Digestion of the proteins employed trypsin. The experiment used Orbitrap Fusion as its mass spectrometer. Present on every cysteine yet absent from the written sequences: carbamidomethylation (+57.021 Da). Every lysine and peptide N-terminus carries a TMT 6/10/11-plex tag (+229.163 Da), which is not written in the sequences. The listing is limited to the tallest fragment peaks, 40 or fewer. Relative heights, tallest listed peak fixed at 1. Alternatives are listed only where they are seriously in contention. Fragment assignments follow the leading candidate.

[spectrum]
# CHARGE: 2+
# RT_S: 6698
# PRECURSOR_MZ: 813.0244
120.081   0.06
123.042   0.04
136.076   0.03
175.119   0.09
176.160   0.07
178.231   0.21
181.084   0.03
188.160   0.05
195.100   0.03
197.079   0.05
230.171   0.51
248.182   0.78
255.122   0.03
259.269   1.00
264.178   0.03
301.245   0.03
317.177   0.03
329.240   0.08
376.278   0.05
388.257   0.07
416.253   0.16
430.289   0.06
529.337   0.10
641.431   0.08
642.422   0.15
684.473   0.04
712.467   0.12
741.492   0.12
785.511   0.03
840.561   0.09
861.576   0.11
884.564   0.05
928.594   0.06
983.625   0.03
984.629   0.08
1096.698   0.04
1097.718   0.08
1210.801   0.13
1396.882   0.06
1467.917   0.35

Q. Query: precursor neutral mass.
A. 1624.034 Da [(m/z − 1.00728) × 2].

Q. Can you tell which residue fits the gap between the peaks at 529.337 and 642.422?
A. A difference of 113.085 is observed; it matches leucine or isoleucine (L/I), residue mass 113.084.

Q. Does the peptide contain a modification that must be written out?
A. No.

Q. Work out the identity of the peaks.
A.
230.17  whole tag
416.25  b1
642.42  b3
741.49  b4
529.34  b2
175.12  y1
840.56  b5
388.26  a1
884.56  y8
983.63  y9

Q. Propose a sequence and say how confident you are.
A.
1. WLLVVSPTVLIR | almost certain, 99%